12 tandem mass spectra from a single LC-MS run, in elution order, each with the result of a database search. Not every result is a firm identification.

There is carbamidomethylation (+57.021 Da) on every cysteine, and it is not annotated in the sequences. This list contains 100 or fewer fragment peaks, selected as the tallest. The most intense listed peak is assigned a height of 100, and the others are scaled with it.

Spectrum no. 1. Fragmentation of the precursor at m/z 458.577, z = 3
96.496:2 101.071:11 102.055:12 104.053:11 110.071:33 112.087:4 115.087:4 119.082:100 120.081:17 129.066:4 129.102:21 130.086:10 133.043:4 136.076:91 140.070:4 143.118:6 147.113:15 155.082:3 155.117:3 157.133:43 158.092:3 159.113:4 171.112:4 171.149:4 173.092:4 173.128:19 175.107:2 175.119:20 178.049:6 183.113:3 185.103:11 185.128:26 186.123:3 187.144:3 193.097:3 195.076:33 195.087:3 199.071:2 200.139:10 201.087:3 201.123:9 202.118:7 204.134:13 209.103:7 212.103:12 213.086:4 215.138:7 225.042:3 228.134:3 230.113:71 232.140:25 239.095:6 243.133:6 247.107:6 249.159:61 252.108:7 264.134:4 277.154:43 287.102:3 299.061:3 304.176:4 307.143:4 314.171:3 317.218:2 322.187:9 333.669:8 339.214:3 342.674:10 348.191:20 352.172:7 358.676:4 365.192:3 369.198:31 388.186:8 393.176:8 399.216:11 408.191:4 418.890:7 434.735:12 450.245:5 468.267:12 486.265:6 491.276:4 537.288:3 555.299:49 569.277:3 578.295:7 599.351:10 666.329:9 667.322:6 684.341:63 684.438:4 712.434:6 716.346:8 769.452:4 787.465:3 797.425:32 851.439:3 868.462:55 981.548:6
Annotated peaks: nothing assigned
Peptide candidates: none found

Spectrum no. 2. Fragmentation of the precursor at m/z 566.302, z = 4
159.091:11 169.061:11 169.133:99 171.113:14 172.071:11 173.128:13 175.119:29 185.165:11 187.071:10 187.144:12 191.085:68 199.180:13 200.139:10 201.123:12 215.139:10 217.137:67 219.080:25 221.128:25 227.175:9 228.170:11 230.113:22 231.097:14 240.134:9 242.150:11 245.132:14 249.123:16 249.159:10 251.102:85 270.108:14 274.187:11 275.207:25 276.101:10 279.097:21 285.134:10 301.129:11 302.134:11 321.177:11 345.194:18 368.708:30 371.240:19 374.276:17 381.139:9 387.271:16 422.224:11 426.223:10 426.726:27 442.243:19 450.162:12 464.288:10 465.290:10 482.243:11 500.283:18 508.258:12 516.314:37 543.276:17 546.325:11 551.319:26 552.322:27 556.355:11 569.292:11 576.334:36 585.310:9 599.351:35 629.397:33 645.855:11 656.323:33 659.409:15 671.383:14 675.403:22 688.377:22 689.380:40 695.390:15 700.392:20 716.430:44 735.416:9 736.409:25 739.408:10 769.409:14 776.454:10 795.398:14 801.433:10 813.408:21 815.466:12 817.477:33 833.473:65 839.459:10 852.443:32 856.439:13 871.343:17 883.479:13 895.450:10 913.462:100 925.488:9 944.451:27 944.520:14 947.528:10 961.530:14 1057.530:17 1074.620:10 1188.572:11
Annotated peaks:
| m/z | ion |
|---|---|
| 217.137 | a2 |
| 245.132 | b2 |
| 275.207 | y2 |
| 374.276 | y3 |
| 508.258 | y14+++ |
| 576.334 | y5 |
| 675.403 | y6 |
| 776.454 | y7 |
| 815.466 | y8-H2O |
| 833.473 | y8 |
| 961.530 | y9 |
| 1057.530 | b10 |
| 1074.620 | y10 |
| 1188.572 | b11 |
Peptide candidates:
1. LMGNVKPSETMLQGTVSDVKK (confidence 99%)
Likely also present: KIGSPQGAWIIVDGKK/3 at m/z 566.33, with y5 546.325, y6 659.409, b8 739.408, b9 925.488

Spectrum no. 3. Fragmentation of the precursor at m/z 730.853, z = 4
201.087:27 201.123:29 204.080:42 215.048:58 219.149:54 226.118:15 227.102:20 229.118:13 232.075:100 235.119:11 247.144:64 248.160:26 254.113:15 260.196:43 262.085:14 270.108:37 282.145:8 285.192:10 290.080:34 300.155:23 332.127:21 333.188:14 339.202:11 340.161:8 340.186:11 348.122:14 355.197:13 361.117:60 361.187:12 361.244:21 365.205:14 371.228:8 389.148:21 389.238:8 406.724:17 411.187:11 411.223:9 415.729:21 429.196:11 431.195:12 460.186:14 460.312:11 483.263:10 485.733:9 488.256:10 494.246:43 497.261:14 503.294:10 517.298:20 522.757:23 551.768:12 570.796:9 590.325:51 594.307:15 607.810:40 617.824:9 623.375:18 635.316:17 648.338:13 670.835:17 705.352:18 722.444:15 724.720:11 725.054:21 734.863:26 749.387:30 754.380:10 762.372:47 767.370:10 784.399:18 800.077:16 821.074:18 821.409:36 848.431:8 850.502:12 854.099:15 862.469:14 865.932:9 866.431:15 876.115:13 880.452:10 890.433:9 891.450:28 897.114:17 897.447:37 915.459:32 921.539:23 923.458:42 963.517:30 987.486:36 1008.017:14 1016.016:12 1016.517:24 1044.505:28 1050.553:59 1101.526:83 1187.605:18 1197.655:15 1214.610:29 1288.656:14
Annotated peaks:
| m/z | ion |
|---|---|
| 204.080 | a2 |
| 232.075 | b2 |
| 260.196 | y2 |
| 282.145 | EVA-H2O internal |
| 285.192 | VGK internal |
| 300.155 | EVA internal |
| 340.186 | PEI internal |
| 348.122 | AEM[Oxidation] internal |
| 355.197 | KPE internal |
| 361.117 | b3 |
| 371.228 | y3-H2O |
| 389.148 | CEV internal |
| 389.238 | y3 |
| 411.223 | PEIA internal |
| 429.196 | EVAE internal |
| 460.186 | b4 |
| 517.298 | y5 |
| 594.307 | y11++ |
| 648.338 | y6 |
| 749.387 | y7 |
| 754.380 | y21+++ |
| 821.074 | y23+++ |
| 821.409 | y23+++ M+1 |
| 854.099 | y24+++ |
| 862.469 | y8 |
| 897.114 | y25+++ |
| 897.447 | y25+++ M+1 |
| 915.459 | y17++ |
| 963.517 | y9 |
| 1008.017 | y19++ |
| 1050.553 | y10 |
| 1187.605 | y11 |
| 1288.656 | y12 |
Peptide candidates:
1. ACEVAEM[Oxidation]VGKPEIAMTHSTITMGAELK (confidence 60%)
2. ACEVAEMVGKPEIAM[Oxidation]THSTITMGAELK (confidence 35%)

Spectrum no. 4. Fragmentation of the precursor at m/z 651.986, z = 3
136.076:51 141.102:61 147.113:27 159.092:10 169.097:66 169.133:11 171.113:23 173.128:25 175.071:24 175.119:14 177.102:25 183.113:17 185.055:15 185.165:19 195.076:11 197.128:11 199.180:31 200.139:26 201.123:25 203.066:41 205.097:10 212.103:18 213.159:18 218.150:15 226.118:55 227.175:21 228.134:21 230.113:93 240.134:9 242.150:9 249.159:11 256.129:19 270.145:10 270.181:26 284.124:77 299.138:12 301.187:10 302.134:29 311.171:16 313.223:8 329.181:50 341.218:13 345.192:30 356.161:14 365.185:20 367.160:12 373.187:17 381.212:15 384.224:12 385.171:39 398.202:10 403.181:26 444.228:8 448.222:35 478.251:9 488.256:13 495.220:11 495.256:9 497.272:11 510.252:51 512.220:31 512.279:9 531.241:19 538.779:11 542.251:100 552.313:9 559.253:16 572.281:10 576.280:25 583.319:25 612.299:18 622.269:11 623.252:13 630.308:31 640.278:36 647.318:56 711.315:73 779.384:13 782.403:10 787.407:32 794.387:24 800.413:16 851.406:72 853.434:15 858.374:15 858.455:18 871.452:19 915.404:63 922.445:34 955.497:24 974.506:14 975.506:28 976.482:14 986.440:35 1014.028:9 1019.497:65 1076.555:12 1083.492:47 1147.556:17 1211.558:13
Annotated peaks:
| m/z | ion |
|---|---|
| 147.113 | y1 |
| 175.071 | a2 |
| 185.055 | b2-H2O |
| 200.139 | y2-H2O |
| 201.123 | y2-NH3 |
| 203.066 | b2 |
| 218.150 | y2 |
| 226.118 | GAP internal |
| 240.134 | APA internal |
| 242.150 | LGA internal |
| 270.181 | VLG internal |
| 284.124 | b3-H2O |
| 301.187 | y3-CH4SO |
| 302.134 | b3 |
| 311.171 | VTQ-H2O internal |
| 329.181 | VTQ internal |
| 341.218 | QVL internal |
| 356.161 | y6++ |
| 365.185 | y3 |
| 373.187 | PAGF internal |
| 385.171 | b4-H2O |
| 403.181 | b4 |
| 448.222 | y4-CH4SO |
| 510.252 | y10-CH4SO++ |
| 512.220 | y4 |
| 531.241 | b5 |
| 542.251 | y10++ |
| 572.281 | PAGFAQ internal |
| 576.280 | y5-CH4SO |
| 612.299 | b6-H2O |
| 623.252 | y5-NH3 |
| 630.308 | b6 |
| 640.278 | y5 |
| 647.318 | y6-CH4SO |
| 711.315 | y6 |
| 782.403 | b8-H2O |
| 794.387 | y7-CH4SO |
| 800.413 | b8 |
| 851.406 | y8-CH4SO |
| 853.434 | b9-H2O |
| 871.452 | b9 |
| 915.404 | y8 |
| 922.445 | y9-CH4SO |
| 986.440 | y9 |
| 1019.497 | y10-CH4SO |
| 1083.492 | y10 |
| 1147.556 | y12-CH4SO |
| 1211.558 | y12 |
Peptide candidates:
1. DSVTQVLGAPAGFAQM[Oxidation]M[Oxidation]AK (confidence 99%)

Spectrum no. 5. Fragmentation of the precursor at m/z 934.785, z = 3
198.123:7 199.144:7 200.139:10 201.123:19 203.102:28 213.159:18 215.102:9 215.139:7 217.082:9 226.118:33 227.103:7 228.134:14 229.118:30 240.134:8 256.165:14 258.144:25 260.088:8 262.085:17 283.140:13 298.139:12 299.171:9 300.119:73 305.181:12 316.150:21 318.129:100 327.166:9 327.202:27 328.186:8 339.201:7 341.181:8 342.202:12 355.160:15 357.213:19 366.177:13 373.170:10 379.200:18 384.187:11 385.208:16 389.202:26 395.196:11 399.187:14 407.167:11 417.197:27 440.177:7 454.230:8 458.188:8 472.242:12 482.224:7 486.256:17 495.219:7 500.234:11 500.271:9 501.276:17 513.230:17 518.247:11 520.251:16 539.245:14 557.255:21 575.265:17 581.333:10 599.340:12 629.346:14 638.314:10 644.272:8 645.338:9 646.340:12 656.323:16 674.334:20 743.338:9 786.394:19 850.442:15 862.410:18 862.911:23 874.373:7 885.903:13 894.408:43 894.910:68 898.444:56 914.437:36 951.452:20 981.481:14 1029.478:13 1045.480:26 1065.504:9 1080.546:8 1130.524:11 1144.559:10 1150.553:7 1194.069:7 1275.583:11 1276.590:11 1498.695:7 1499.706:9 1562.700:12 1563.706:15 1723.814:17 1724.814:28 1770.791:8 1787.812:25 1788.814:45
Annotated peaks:
| m/z | ion |
|---|---|
| 203.102 | b2 |
| 240.134 | VTG-H2O internal |
| 256.165 | GVV internal |
| 258.144 | VTG internal |
| 283.140 | PQG internal |
| 298.139 | TDV-H2O internal |
| 300.119 | b3-H2O |
| 316.150 | TDV internal |
| 318.129 | b3 |
| 328.186 | VVE internal |
| 339.201 | LPQ internal |
| 342.202 | VEL internal |
| 357.213 | VTGV internal |
| 366.177 | DHI internal |
| 373.170 | DVTG internal |
| 384.187 | PQGT internal |
| 385.208 | GVVE internal |
| 389.202 | a4 |
| 395.196 | y3 |
| 399.187 | b4-H2O |
| 407.167 | PGDH internal |
| 417.197 | b4 |
| 500.234 | b5-H2O |
| 513.230 | PQGTE internal |
| 518.247 | b5 |
| 520.251 | PGDHI internal |
| 557.255 | b6-H2O |
| 575.265 | b6 |
| 644.272 | PQGTEM internal |
| 645.338 | y5 |
| 646.340 | a7 |
| 656.323 | b7-H2O |
| 674.334 | b7 |
| 743.338 | y6-NH3 |
| 850.442 | y8-CH4SO |
| 862.410 | y16-CH4SO++ |
| 862.911 | y16-CH4SO++ M+1 |
| 885.903 | y16-NH3++ |
| 894.408 | y16++ |
| 894.910 | y16++ M+1 |
| 914.437 | y8 |
| 981.481 | y9-CH4SO |
| 1045.480 | y9 |
| 1080.546 | y10-CH4SO |
| 1275.583 | y11 |
| 1276.590 | y11 M+1 |
| 1498.695 | y14-CH4SO |
| 1499.706 | y14-CH4SO M+1 |
| 1562.700 | y14 |
| 1563.706 | y14 M+1 |
| 1723.814 | y16-CH4SO |
| 1724.814 | y16-CH4SO M+1 |
| 1770.791 | y16-NH3 |
| 1787.812 | y16 |
| 1788.814 | y16 M+1 |
Peptide candidates:
1. TTDVTGVVELPQGTEMVMPGDHITM[Oxidation]K (confidence 60%)
2. TTDVTGVVELPQGTEMVM[Oxidation]PGDHITMK (confidence 30%)

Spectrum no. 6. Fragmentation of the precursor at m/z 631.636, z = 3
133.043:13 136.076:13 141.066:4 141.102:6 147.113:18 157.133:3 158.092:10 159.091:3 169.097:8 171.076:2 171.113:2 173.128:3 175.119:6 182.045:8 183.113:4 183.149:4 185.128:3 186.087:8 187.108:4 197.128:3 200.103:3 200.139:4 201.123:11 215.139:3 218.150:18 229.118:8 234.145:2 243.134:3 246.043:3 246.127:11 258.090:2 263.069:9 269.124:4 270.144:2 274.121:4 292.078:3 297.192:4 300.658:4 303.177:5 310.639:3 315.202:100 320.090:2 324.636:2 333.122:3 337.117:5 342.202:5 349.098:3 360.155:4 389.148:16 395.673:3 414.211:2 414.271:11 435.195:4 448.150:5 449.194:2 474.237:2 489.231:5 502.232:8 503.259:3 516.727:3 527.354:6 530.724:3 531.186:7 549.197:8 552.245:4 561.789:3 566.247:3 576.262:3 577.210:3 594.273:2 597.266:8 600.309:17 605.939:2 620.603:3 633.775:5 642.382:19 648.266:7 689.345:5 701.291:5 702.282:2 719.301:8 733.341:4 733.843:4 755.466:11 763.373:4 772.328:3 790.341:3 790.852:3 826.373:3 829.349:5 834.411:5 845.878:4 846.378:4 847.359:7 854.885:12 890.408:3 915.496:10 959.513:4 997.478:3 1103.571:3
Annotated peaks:
| m/z | ion |
|---|---|
| 133.043 | imm. C(cam) |
| 141.102 | PA-CO internal |
| 147.113 | y1 |
| 158.092 | GQ-CO internal |
| 169.097 | PA internal |
| 171.113 | VA internal |
| 186.087 | GQ internal |
| 197.128 | VP internal |
| 200.103 | AAG internal |
| 200.139 | y2-H2O |
| 201.123 | y2-NH3 |
| 218.150 | y2 |
| 229.118 | ID internal |
| 246.127 | CI-CO internal |
| 263.069 | b2 |
| 274.121 | CI internal |
| 292.078 | MC internal |
| 297.192 | y3-H2O |
| 315.202 | y3 |
| 320.090 | b3 |
| 333.122 | M[Oxidation]GQ internal |
| 342.202 | IDL internal |
| 349.098 | GMC internal |
| 389.148 | CID internal |
| 414.271 | y4 |
| 448.150 | b4 |
| 502.232 | CIDL internal |
| 527.354 | y5 |
| 531.186 | b5-H2O |
| 549.197 | b5 |
| 642.382 | y6 |
| 648.266 | b6 |
| 701.291 | b7-H2O |
| 702.282 | b7-NH3 |
| 719.301 | b7 |
| 755.466 | y7 |
| 772.328 | b8-H2O |
| 790.341 | b8 |
| 829.349 | b9-H2O |
| 847.359 | b9 |
| 915.496 | y8 |
Peptide candidates:
1. DM[Oxidation]GQTVAAGMCIDLVPAK (confidence 99%)

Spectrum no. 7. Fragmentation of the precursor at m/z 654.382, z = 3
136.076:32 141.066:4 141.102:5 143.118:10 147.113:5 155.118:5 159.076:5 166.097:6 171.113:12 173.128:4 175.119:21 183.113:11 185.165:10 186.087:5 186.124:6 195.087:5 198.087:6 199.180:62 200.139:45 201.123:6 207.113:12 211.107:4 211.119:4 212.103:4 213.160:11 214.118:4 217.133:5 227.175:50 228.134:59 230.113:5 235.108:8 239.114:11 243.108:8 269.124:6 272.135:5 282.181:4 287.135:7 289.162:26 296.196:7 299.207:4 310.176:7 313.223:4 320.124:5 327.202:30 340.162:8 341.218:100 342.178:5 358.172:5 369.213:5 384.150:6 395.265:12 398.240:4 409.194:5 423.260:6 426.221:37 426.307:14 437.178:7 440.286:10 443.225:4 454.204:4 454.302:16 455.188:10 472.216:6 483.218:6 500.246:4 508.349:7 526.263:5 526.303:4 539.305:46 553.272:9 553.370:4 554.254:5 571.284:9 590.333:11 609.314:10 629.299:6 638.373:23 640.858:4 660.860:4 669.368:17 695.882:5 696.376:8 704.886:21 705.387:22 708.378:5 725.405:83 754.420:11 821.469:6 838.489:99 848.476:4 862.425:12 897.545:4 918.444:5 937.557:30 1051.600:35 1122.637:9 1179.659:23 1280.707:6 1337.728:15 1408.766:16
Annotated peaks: nothing assigned
Peptide candidates: unknown

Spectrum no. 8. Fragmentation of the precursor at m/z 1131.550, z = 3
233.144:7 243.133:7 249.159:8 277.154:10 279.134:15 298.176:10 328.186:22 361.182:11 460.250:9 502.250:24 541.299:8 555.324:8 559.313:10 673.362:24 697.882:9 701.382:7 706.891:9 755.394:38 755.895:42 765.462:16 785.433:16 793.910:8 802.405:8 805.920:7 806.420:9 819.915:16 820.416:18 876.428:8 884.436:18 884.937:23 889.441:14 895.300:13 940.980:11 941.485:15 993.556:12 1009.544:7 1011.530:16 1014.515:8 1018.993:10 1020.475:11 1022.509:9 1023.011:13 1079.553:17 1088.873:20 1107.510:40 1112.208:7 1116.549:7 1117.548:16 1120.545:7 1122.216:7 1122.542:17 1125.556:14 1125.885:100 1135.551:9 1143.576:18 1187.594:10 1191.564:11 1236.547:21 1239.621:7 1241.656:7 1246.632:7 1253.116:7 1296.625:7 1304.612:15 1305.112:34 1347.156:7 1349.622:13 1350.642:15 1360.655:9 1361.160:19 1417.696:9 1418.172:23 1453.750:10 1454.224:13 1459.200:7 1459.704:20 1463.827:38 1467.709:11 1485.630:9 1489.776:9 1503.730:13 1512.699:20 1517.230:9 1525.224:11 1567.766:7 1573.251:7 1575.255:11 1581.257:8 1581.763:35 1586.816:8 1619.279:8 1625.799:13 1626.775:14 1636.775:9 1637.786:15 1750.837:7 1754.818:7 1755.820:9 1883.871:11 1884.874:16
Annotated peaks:
| m/z | ion |
|---|---|
| 243.133 | EI internal |
| 249.159 | IY-CO internal |
| 277.154 | IY internal |
| 328.186 | b3 |
| 361.182 | y3 |
| 460.250 | y4 |
| 673.362 | y6 |
| 697.882 | b12++ |
| 755.394 | b13++ |
| 755.895 | b13++ M+1 |
| 785.433 | b7 |
| 802.405 | y7 |
| 819.915 | b14++ |
| 820.416 | b14++ M+1 |
| 884.436 | b15++ |
| 884.937 | b15++ M+1 |
| 889.441 | y8 |
| 940.980 | b16++ |
| 941.485 | b16++ M+1 |
| 1011.530 | b9 |
| 1020.475 | y9 |
| 1022.509 | b17++ |
| 1023.011 | b17++ M+1 |
| 1107.510 | y10 |
| 1125.885 | precursor-NH3+++ |
| 1143.576 | b19++ |
| 1191.564 | y20++ |
| 1236.547 | y11 |
| 1304.612 | y22++ |
| 1305.112 | y22++ M+1 |
| 1349.622 | y12 |
| 1360.655 | b23++ |
| 1361.160 | b23++ M+1 |
| 1459.200 | y25-NH3++ |
| 1459.704 | y25-NH3++ M+1 |
| 1467.709 | y25++ |
| 1512.699 | y13 |
| 1581.257 | b27++ |
| 1750.837 | b15-NH3 |
| 1754.818 | y15 |
| 1755.820 | y15 M+1 |
| 1883.871 | y16 |
| 1884.874 | y16 M+1 |
Peptide candidates:
1. EVVMGIRPENIRDEEIYLESMSENVVEGR (confidence 99%)

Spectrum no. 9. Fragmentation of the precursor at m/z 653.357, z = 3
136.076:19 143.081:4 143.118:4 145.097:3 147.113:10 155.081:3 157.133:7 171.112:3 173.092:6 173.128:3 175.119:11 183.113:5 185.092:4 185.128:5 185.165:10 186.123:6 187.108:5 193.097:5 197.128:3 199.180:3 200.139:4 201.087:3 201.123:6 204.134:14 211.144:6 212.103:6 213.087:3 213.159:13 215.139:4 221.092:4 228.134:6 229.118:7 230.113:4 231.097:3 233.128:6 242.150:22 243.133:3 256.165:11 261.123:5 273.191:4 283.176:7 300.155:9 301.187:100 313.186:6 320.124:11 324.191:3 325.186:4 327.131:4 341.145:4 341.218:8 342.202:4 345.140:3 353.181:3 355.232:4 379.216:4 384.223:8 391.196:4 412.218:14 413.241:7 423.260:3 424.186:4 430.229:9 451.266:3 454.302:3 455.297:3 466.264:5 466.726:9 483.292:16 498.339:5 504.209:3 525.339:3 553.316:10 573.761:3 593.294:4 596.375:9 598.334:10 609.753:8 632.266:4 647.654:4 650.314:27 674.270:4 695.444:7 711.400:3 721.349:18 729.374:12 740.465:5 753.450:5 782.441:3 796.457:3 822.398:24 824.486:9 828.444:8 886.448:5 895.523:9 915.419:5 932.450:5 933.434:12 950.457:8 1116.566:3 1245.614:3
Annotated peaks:
| m/z | ion |
|---|---|
| 136.076 | imm. Y |
| 143.081 | b2 |
| 145.097 | TA-CO internal |
| 147.113 | y1 |
| 155.081 | PG internal |
| 157.133 | AL-CO internal |
| 173.092 | TA internal |
| 185.128 | AL internal |
| 185.165 | VL-CO internal |
| 186.123 | y2-H2O |
| 187.108 | y2-NH3 |
| 193.097 | GY-CO internal |
| 200.139 | QV-CO internal |
| 201.087 | EA internal |
| 201.123 | VE-CO internal |
| 204.134 | y2 |
| 212.103 | QT-H2O internal |
| 213.159 | VL internal |
| 221.092 | GY internal |
| 228.134 | QV internal |
| 229.118 | VE internal |
| 230.113 | QT internal |
| 242.150 | LQ internal |
| 256.165 | b3 |
| 283.176 | y3-H2O |
| 300.155 | VEA internal |
| 301.187 | y3 |
| 313.186 | ALQ internal |
| 324.191 | LVE-H2O internal |
| 341.218 | LQV internal |
| 342.202 | LVE internal |
| 384.223 | b4 |
| 412.218 | y4-H2O |
| 413.241 | LVEA internal |
| 430.229 | y4 |
| 454.302 | LQVL internal |
| 455.297 | a5 |
| 466.264 | b5-NH3 |
| 466.726 | y9-H2O++ |
| 483.292 | b5 |
| 593.294 | y5 |
| 596.375 | b6 |
| 650.314 | y6 |
| 695.444 | b7 |
| 721.349 | y7 |
| 822.398 | y8 |
| 824.486 | b8 |
| 895.523 | b9 |
| 932.450 | y9-H2O |
| 933.434 | y9-NH3 |
| 950.457 | y9 |
| 1116.566 | y11-H2O |
| 1245.614 | y12-H2O |
Peptide candidates:
1. AALQVLVEAIQTAGYEPGK (confidence 99%)

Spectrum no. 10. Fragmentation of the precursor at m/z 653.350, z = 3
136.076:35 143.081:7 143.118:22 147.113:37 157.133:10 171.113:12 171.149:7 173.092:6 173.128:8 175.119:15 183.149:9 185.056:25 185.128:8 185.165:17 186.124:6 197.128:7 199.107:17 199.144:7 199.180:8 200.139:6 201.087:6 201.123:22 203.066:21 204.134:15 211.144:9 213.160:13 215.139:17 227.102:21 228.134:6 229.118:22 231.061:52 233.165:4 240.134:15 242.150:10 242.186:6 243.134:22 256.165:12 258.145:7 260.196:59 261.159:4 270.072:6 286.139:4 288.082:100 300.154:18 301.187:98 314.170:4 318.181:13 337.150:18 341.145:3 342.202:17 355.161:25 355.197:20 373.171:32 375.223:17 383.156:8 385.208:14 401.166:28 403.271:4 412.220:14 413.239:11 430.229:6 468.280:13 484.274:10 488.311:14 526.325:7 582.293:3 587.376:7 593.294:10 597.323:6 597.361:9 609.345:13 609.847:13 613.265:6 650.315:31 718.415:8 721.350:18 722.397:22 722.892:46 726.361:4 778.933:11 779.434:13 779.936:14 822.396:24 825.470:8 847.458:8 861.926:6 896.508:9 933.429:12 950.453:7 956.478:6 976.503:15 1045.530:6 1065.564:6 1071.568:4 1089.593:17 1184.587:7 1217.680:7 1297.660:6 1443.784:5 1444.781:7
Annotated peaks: nothing assigned
Peptide candidates: unidentified

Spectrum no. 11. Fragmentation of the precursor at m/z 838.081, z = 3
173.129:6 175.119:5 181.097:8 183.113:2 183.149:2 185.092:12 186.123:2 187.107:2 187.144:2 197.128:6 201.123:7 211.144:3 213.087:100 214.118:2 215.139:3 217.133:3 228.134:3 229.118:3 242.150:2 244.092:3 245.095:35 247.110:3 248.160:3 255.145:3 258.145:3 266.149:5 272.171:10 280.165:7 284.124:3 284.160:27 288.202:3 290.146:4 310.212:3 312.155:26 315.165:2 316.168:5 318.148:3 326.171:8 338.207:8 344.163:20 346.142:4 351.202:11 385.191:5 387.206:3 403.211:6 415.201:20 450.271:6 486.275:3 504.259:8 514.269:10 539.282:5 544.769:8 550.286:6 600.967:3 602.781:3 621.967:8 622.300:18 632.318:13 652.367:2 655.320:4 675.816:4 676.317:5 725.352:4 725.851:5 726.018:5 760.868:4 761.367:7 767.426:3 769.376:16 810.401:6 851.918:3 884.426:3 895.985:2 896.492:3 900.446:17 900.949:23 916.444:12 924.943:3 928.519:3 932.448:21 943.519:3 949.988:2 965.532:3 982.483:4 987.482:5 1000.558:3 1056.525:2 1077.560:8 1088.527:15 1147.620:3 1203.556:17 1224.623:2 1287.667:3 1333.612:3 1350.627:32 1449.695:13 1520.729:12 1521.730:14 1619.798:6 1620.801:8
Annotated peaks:
| m/z | ion |
|---|---|
| 175.119 | y1 |
| 197.128 | a2 |
| 255.145 | y2-NH3 |
| 272.171 | y2 |
| 310.212 | a3 |
| 312.155 | PDV internal |
| 318.148 | M[Oxidation]VA internal |
| 326.171 | LPD internal |
| 338.207 | b3 |
| 344.163 | VPM[Oxidation] internal |
| 385.191 | y6++ |
| 403.211 | y3 |
| 415.201 | PM[Oxidation]VA internal |
| 504.259 | y4 |
| 514.269 | PM[Oxidation]VAV internal |
| 544.769 | y9++ |
| 550.286 | b5 |
| 632.318 | y5 |
| 675.816 | y11++ |
| 676.317 | y11++ M+1 |
| 725.352 | y12++ |
| 725.851 | y12++ M+1 |
| 760.868 | y13++ |
| 761.367 | y13++ M+1 |
| 769.376 | y6 |
| 810.401 | y14++ |
| 900.446 | y16-CH4SO++ |
| 900.949 | y16-CH4SO++ M+1 |
| 916.444 | y7 |
| 928.519 | b9-CH4SO |
| 932.448 | y16++ |
| 987.482 | y8 |
| 1088.527 | y9 |
| 1203.556 | y10 |
| 1350.627 | y11 |
| 1449.695 | y12 |
| 1520.729 | y13 |
| 1521.730 | y13 M+1 |
| 1619.798 | y14 |
| 1620.801 | y14 M+1 |
Peptide candidates:
1. [Gln->pyro-Glu]-QILPDVPM[Oxidation]VAVFDTAFHQTMPR (confidence 99%)

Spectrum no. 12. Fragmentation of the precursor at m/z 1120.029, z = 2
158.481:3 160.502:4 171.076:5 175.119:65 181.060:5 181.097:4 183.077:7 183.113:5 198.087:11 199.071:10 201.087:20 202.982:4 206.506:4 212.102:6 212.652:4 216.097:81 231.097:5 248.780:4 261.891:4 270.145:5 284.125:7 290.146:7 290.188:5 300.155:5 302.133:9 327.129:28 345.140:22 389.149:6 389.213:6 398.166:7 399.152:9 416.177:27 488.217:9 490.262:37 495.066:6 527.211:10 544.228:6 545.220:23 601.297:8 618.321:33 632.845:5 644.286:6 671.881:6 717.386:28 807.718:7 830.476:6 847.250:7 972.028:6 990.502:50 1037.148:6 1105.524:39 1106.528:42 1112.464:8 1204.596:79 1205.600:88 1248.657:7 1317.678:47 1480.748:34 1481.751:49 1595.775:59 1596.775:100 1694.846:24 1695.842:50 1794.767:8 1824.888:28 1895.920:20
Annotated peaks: nothing assigned
Peptide candidates: no reliable match

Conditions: Sample details: organism: SEM1b microbial consortium (Ruminiclostridium thermocellum, Coprothermobacter proteolyticus, Methanothermobacter thermautotrophicus and others); material: cells from culture; medium: spruce cellulose medium; time: 13 h. Digestion of the proteins employed trypsin. Recorded with HCD fragmentation (instrument: Q Exactive).